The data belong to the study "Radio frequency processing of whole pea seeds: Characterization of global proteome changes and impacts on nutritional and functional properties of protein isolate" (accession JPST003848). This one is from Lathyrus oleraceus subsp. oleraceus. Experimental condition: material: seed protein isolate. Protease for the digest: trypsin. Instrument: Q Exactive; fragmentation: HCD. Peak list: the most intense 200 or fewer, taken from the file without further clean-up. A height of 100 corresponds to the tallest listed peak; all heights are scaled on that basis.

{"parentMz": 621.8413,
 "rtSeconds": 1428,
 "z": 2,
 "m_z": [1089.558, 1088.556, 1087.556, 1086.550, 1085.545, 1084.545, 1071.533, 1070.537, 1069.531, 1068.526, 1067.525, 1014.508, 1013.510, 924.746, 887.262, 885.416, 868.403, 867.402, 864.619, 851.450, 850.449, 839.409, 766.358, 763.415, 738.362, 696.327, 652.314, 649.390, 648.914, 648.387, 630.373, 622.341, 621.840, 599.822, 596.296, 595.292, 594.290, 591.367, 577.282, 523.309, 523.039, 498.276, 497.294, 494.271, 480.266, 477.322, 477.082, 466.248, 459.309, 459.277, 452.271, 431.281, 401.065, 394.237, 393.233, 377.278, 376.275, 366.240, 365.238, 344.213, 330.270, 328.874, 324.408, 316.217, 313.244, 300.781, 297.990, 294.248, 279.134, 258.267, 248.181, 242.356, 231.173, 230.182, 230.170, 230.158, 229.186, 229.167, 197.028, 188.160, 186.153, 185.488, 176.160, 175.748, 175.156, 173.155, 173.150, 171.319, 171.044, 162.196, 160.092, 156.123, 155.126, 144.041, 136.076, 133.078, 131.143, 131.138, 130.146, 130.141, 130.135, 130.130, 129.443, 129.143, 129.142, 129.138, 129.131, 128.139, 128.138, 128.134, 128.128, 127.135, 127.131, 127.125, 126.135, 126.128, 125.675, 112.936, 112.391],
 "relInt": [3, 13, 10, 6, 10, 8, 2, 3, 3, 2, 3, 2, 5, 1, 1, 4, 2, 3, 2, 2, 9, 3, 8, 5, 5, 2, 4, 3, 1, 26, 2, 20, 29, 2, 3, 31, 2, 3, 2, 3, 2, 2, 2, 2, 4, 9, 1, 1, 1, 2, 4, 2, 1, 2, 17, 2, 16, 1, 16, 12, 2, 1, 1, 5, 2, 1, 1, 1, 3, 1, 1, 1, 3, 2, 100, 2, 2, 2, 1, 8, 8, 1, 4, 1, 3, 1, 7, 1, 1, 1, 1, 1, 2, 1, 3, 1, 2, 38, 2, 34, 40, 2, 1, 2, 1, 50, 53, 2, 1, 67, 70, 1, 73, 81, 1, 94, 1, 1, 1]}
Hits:
  [+229.1629]-YSDGNTK[+229.1629] (confident, 99%)
PTMs: a TMT 6/10/11-plex tag on the N-terminus and a TMT 6/10/11-plex tag on K7; Chemical formula: C48[13C]8H89N11[15N]2O18; Calculated mass: 1241.6658 Da; Precursor error: +1.8 ppm; Bonds covered: 6 of 6; Source protein: Phytocyanin domain-containing protein (KIW84_051134, A0A9D4WNC8); Protein positions: 92-98; Measured neutral mass: 1241.668 Da
Assigned peaks:
mz,ion
126.128,reporter ion
126.135,reporter ion
127.125,reporter ion
127.131,reporter ion
127.135,reporter ion
128.128,reporter ion
128.134,reporter ion
128.138,reporter ion
128.139,reporter ion
129.131,reporter ion
129.138,reporter ion
129.142,reporter ion
129.143,reporter ion
130.130,reporter ion
130.135,reporter ion
130.141,reporter ion
130.146,reporter ion
131.138,reporter ion
131.143,reporter ion
136.076,imm Y
230.170,cleaved tag
231.173,cleaved tag M+1
365.238,a1
366.240,a1 M+1
376.275,y1
377.278,y1 M+1
393.233,b1
394.237,b1 M+1
452.271,a2
459.309,y2-H2O
477.322,y2
480.266,b2
577.282,b3-H2O
591.367,y3
595.292,b3
596.296,b3 M+1
621.840,precursor++
622.341,precursor++ M+1
630.373,y4-H2O
648.387,y4
649.390,y4 M+1
652.314,b4
738.362,a5
763.415,y5
766.358,b5
839.409,a6
850.449,y6
851.450,y6 M+1
867.402,b6
868.403,b6 M+1